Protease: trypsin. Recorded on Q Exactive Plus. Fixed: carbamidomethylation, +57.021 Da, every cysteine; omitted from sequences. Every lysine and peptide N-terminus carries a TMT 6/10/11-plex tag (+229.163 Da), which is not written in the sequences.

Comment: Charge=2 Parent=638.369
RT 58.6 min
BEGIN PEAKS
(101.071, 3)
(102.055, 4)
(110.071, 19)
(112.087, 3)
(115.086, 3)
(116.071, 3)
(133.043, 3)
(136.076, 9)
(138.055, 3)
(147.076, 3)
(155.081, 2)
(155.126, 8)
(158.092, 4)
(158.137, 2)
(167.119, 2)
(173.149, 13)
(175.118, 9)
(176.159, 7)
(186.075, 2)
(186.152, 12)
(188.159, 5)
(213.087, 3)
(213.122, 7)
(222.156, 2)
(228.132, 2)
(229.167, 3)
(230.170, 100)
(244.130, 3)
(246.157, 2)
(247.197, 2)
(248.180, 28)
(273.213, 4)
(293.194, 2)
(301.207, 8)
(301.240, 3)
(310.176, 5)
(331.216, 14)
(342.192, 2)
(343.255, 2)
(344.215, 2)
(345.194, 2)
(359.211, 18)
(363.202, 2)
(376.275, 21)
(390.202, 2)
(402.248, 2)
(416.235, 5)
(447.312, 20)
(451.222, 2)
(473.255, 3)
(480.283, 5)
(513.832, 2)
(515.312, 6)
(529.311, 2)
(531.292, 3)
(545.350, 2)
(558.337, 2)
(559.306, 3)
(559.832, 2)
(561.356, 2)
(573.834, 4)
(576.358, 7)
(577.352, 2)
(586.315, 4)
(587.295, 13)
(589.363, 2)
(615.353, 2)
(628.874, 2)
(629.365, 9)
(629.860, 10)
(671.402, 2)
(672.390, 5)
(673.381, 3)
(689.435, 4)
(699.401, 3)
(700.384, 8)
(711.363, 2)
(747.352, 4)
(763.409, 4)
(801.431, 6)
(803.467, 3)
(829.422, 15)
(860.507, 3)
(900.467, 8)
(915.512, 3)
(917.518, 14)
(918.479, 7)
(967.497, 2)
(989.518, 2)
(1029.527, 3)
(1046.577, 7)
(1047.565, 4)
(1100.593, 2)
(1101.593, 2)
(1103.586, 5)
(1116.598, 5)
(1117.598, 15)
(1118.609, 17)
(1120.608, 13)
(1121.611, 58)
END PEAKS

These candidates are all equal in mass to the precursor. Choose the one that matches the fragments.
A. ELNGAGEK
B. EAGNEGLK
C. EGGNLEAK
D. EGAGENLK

The answer is EGGNLEAK, option C.

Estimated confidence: 0.99
Annotation:
102.055	imm(E)
230.170	intact tag
331.216	a1
359.211	b1
376.275	y1
402.248	y5 2+
416.235	b2
447.312	y2
473.255	b3
558.337	y3-H2O
559.306	a4
576.358	y3
587.295	b4
629.365	precursor-H2O 2+
629.860	precursor-NH3 2+
672.390	a5
689.435	y4
700.384	b5
801.431	a6
803.467	y5
829.422	b6
860.507	y6
900.467	b7
917.518	y7